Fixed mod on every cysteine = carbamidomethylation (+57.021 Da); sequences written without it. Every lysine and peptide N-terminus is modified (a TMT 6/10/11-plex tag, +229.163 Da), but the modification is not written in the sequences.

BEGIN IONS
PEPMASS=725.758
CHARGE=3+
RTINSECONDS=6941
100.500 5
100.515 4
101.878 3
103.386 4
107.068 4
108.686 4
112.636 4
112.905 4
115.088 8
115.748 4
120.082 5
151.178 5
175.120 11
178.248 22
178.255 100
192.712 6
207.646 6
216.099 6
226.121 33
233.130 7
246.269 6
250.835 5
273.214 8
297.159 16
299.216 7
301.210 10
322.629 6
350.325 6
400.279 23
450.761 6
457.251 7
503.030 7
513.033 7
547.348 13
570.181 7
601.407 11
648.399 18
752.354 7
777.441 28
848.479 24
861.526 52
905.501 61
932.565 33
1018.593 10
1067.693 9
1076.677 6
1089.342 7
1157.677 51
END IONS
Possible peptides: {"AVFTEAGLPQAPYITVLR": 0.99}
Modified residues: only the fixed ones; Elemental formula: C99[13C]4H164N23[15N]O27; Explained intensity: 58%; Bonds covered: 12 of 17; Protein: D-alanine--D-alanine ligase (ddl, B8FWD5); Organism: Desulfitobacterium hafniense
Assignments:
120.082 F immonium
175.120 y1
226.121 internal PQ
273.214 a1
297.159 internal PQA
301.210 b1
400.279 b2
547.348 b3
601.407 y5
648.399 b4
777.441 b5
848.479 b6
861.526 y7
905.501 b7
932.565 y8
1018.593 b8
1157.677 y10

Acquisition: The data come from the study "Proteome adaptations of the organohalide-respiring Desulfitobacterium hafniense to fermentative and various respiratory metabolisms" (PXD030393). Derived from Desulfitobacterium hafniense DCB-2. For digestion, trypsin was used. Tandem mass spectra were obtained on Orbitrap Fusion Lumos by means of HCD fragmentation.